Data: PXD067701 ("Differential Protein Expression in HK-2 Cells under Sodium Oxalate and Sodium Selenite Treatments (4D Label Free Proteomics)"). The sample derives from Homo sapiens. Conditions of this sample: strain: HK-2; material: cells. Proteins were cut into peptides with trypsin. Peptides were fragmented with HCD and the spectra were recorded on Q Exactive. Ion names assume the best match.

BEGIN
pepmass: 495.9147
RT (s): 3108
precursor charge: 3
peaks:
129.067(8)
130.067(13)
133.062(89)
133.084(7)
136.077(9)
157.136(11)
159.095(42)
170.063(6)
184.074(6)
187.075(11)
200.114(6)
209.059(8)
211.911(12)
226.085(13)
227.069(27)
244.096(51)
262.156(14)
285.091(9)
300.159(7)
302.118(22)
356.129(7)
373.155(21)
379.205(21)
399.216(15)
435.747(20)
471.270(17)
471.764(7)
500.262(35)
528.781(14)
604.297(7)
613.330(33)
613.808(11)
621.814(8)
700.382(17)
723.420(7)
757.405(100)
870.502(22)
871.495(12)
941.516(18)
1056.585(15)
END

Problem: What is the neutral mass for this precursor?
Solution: 1484.722 Da [(m/z − 1.00728) × 3].

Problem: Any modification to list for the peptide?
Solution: The answer is no.

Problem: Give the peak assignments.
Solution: 159.095 imm(W) | 187.075 int DA | 200.114 y3 2+ | 226.085 b2-H2O | 227.069 b2-NH3 | 244.096 b2 | 262.156 y2 | 300.159 int DAL | 302.118 int WD | 373.155 int WDA | 379.205 y7 2+ | 399.216 y3 | 435.747 y8 2+ | 471.270 y9 2+ | 500.262 y4 | 528.781 y10 2+ | 621.814 y11 2+ | 700.382 y6 | 757.405 y7 | 870.502 y8 | 941.516 y9

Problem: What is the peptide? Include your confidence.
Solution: DQWDALGSLTHSR
ID confidence: confident, 99%

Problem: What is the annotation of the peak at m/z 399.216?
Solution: The ion y3 gives the peak at m/z 399.216; it corresponds to the last 3 residues (HSR), charge 1+.